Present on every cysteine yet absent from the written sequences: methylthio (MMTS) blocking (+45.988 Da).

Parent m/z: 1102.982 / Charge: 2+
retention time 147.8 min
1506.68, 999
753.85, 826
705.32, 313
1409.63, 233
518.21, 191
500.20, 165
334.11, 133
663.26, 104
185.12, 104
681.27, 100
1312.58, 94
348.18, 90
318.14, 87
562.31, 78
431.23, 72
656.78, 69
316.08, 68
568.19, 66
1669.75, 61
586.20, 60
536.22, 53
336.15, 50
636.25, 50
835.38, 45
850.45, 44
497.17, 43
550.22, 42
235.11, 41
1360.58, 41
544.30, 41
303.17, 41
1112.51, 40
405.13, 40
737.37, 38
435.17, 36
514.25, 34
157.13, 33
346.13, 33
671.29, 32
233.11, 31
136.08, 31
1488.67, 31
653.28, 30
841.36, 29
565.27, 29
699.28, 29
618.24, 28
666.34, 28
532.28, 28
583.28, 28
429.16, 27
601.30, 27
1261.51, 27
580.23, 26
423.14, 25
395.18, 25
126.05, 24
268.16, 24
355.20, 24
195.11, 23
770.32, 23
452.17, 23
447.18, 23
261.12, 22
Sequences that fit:
- ALCTTYPPPTCDIATGLCVK (highly likely)
Modifications: only the fixed ones | Calculated monoisotopic mass: 2203.9518 Da | Matched intensity: 61% | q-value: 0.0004 | Protein's organism: Heligmosomoides polygyrus | Termini: one end was not made by the enzyme | Stretches of unproven order: A1-T4, P9-D12, T15-L17, C18-K20
Ions assigned:
imm. Y	136.08
a2	157.13
internal-PP	195.11
internal-YP	261.12
y3	395.18
b4	435.17
b5-H2O	518.21
b5	536.22
y6	666.34
a6	671.29
b6-H2O	681.27
b6	699.28
y13 2+	705.32
y7	737.37
y14 2+	753.85
y15 2+	835.38
y8	850.45
y12	1312.58
y13	1409.63
y14-H2O	1488.67
y14	1506.68
y15	1669.75

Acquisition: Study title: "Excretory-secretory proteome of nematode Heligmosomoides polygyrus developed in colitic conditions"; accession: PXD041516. The analysed material came from Heligmosomoides polygyrus bakeri. The study compares the excretory-secretory proteins of Heligmosomoides polygyrus bakeri fourth-stage larvae, males and females, that developed in mice with dextran sulphate sodium-induced colitis or in untreated control mice. Larvae were collected six days after infection, cultured by sex, and their secreted proteins identified by LC-MS/MS. Conditions of this sample: material: excretory-secretory products; time: L4 stage (6 days post infection). Peptides were generated by digestion with trypsin. Data acquired on LTQ Orbitrap Elite.